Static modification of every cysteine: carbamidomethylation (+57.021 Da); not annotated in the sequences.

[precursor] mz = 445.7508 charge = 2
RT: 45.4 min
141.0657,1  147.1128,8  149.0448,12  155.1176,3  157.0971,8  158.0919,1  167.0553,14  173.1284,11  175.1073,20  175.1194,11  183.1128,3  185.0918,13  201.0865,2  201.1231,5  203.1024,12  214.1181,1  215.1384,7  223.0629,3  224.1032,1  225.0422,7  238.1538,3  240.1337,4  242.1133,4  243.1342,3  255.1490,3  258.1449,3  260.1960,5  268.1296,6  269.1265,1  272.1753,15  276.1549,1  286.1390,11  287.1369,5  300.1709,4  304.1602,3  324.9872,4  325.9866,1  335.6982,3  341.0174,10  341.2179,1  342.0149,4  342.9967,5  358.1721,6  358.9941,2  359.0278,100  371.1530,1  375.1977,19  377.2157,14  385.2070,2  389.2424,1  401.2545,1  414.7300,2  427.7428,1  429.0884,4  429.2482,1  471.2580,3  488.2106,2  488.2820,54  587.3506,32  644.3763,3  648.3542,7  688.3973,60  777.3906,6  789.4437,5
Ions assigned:
175.1194 y1 +R
304.1602 y2 +E
375.1977 y3 +A
488.2820 y4 +I
688.3973 y6 +TV
789.4437 y7 +T
203.1024 b2 +TT
158.0919 y1-NH3
287.1369 y2-NH3
358.1721 y3-NH3
471.2580 y4-NH3
335.6982 y6-H2O 2+
185.0918 b2-H2O
286.1390 b3-H2O
385.2070 b4-H2O
175.1073 a2
276.1549 a3
173.1284 internal TV-CO
183.1128 internal TV-H2O
201.0865 internal AE
201.1231 internal TV
Top hit: TTTVIAER, almost certain, 99%
Modified residues: none
Monoisotopic mass: 889.4869 Da
Matched intensity: 44%
Cleavages seen: 6 of 7
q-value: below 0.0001
Protein match: Enoyl-CoA hydratase (B9G79_01625, A0A1Z3N4E6)
Residues: 228-235
Organism: Bdellovibrio bacteriovorus
Residues the ladder does not order: T3-V4

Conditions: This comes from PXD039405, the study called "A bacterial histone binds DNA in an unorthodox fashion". Sample details: organism: Bdellovibrio bacteriovorus; material: cells; extract: whole cell extract; method: Q Exactive, HCD, 120 min gradient. The digest was prepared with trypsin. Note that fragmentation was by HCD.